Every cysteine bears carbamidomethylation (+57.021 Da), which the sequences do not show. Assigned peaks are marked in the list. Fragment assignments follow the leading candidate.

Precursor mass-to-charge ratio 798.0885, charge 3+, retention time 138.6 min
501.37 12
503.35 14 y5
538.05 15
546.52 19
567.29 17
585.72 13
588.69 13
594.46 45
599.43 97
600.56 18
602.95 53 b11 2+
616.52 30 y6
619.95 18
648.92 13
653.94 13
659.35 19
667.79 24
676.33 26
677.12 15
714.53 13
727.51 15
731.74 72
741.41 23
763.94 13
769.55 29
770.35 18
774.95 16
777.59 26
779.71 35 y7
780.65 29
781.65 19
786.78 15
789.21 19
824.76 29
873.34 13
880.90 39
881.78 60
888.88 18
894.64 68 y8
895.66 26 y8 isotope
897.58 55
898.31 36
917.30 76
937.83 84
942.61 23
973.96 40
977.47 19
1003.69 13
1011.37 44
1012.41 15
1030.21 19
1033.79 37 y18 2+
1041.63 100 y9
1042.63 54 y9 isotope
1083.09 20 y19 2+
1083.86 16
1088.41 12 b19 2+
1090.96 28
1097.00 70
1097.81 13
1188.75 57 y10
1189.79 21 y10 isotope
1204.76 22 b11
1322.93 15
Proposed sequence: INVINHVDNNAFFDYITALAK (90%)
Precursor mass error: +8.9 ppm
Matched intensity: 28%
Bonds covered: 9 of 20
Source protein: Inosine-uridine preferring nucleoside hydrolase family protein (NWMN_2183, A0A0H3KA07)
Protein's organism: Staphylococcus aureus

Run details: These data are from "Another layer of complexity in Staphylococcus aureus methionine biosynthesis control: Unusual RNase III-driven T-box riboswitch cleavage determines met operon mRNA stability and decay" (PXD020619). organism=Staphylococcus aureus subsp. aureus str. Newman. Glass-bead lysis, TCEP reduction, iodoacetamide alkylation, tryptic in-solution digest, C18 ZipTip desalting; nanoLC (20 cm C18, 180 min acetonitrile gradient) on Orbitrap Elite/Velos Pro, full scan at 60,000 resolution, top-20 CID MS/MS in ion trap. The sample: strain: Newman; material: cells; medium: chemically defined medium without methionine; treatment: methionine addition after methionine deprivation; dose: 10 mM methionine; time: 60 min after methionine addition; method: Orbitrap Elite, label-free. Enzyme used for proteolysis: trypsin. How were the ions fragmented? By CID. Fragment tolerance: 0.5 m/z.